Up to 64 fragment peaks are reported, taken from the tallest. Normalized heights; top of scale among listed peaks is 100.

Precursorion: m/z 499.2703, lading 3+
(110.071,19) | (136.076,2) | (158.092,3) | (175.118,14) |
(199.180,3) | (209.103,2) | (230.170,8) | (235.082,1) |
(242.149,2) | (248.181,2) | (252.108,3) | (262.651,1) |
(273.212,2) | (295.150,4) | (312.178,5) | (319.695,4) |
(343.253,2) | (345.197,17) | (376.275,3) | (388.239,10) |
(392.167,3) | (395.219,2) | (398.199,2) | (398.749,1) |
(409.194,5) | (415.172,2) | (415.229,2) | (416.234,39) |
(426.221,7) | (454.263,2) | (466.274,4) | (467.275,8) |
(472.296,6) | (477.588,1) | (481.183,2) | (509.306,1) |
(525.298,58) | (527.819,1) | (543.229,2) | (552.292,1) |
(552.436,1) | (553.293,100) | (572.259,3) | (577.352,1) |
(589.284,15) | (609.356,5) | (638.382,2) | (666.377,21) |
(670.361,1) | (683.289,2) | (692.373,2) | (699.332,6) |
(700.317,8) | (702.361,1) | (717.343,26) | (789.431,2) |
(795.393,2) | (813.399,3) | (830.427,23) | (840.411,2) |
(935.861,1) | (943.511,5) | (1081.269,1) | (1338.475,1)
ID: (tmt)-DAHLLQYNHR
Probability correct: 99%
Theoretical neutral mass: 1494.7894 Da; Precursor error: -0.3 ppm; Bond coverage: 9 of 9; Observed mass: 1494.789 Da
What each peak is:
imm H	110.071
imm Y	136.076
y1-NH3	158.092
y1	175.118
internal AH	209.103
cleaved tag	230.170
internal LQ	242.149
internal NH	252.108
y2	312.178
b1	345.197
a2	388.239
y3-NH3	409.194
internal YNH	415.172
b2	416.234
y3	426.221
b6 2+	454.263
a3	525.298
internal QYNH	543.229
b3	553.293
y4-NH3	572.259
y4	589.284
a4	638.382
b4	666.377
y5-NH3	700.317
y5	717.343
y6-NH3	813.399
y6	830.427
y7	943.511

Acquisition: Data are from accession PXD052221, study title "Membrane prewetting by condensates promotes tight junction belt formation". The sample was taken from Canis lupus familiaris. Recorded for this sample: strain: MDCK-II. The peptides result from digestion with trypsin. The data come from Orbitrap Fusion Lumos.